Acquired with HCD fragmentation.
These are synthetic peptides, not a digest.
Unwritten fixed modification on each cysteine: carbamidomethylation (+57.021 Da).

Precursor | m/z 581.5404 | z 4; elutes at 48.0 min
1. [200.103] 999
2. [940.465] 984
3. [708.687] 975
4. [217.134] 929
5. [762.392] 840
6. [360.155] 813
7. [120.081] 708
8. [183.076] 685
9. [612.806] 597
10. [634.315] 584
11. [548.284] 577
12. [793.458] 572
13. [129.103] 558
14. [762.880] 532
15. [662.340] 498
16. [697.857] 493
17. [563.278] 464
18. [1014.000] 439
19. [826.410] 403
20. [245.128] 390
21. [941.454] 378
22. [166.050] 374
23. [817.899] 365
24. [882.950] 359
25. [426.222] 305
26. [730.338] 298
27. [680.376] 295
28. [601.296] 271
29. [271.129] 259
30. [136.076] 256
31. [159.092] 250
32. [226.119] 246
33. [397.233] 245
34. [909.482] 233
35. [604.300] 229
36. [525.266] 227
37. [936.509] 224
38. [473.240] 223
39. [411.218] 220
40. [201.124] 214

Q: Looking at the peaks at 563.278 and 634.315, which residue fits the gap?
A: The interval measures 71.037 and matches alanine (A), residue mass 71.037.

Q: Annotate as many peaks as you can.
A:
426.222  y4
563.278  y5
634.315  y6
909.482  y8
548.284  y9++
612.806  y10++
662.340  y11++
697.857  y12++
826.410  y14++
882.950  y15++
940.465  y16++
1014.000  y17++
708.687  y18+++
200.103  b2
817.899  y14-NH3++
183.076  b2-NH3
217.134  int. PF-CO
226.119  int. QP
245.128  int. PF
360.155  int. PFD
473.240  int. PFDL
601.296  int. PFDLQ
730.338  int. PFDLQE
120.081  Imm-F
159.092  Imm-W

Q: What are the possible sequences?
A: AQPFDLQEAVEWFKAHGHGR
Confidence: near certain

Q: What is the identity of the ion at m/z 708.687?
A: At m/z 708.687 the ion is y18+++, which denotes the last 18 residues (PFDLQEAVEWFKAHGHGR), charge 3+.

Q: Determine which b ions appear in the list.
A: b2.